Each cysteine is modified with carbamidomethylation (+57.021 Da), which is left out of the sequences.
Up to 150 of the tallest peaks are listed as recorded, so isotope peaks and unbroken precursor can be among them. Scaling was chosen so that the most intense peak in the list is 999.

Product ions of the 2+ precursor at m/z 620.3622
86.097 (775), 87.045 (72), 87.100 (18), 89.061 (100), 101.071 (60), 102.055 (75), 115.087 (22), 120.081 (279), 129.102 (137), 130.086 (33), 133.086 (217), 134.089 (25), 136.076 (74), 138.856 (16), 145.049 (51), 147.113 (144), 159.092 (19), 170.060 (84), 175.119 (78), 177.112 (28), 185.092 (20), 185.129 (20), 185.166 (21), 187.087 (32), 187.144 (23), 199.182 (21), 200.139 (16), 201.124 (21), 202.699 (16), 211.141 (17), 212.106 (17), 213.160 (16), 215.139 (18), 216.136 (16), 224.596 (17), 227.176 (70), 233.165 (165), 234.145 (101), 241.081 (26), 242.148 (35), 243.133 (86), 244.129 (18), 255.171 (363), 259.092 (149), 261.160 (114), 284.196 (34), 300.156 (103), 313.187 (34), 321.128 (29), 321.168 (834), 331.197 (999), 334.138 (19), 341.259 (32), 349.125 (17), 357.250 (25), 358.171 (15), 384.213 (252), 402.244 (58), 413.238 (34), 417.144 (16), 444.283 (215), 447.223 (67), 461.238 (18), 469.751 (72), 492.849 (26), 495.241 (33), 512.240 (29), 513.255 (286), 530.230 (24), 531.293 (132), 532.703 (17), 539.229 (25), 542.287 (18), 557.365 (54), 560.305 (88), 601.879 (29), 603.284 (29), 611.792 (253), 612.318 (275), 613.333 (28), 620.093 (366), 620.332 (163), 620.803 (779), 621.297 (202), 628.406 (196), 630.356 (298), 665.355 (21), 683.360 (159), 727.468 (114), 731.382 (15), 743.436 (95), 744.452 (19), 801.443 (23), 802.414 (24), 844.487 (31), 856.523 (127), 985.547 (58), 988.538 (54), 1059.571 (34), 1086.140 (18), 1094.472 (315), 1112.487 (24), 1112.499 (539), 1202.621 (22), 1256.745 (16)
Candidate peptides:
1. (+27.99)-ILEEVAIIPSK (very likely, 90%)
Elemental formula: C57H98N12O18 | Mass error: -1.9 ppm | Matched intensity: 43% | Observed mass: 1238.710 Da | Order taken from the database: I1-L2
Explained peaks:
- 86.097: imm L/I
- 87.100: imm L/I iso1
- 102.055: imm E
- 129.102: y1-H2O
- 130.086: y1-NH3
- 147.113: y1
- 185.092: int PS
- 185.129: int AI
- 215.139: int LE-CO
- 216.136: y2-H2O
- 227.176: a2
- 234.145: y2
- 241.081: int EE-H2O
- 243.133: int LE
- 255.171: b2
- 259.092: int EE
- 284.196: int VAI
- 300.156: int EVA
- 313.187: y3-H2O
- 331.197: y3
- 384.213: b3
- 413.238: int EVAI
- 444.283: y4
- 495.241: b4-H2O
- 513.255: b4
- 557.365: y5
- 612.318: b5
- 628.406: y6
- 665.355: b6-H2O
- 683.360: b6
- 727.468: y7
- 856.523: y8
- 985.547: y9

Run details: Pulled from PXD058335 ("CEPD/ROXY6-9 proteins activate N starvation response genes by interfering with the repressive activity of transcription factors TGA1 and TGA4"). The sample was obtained from Arabidopsis thaliana. Sample conditions: strain: Col-0; material: root; treatment: biotin 150 µM, 1 h; extract: streptavidin pull-down of biotinylated proteins. enzyme=trypsin. Spectrometer: Q Exactive HF. Fragments with a clear isotope pattern were recalculated as singly charged ions.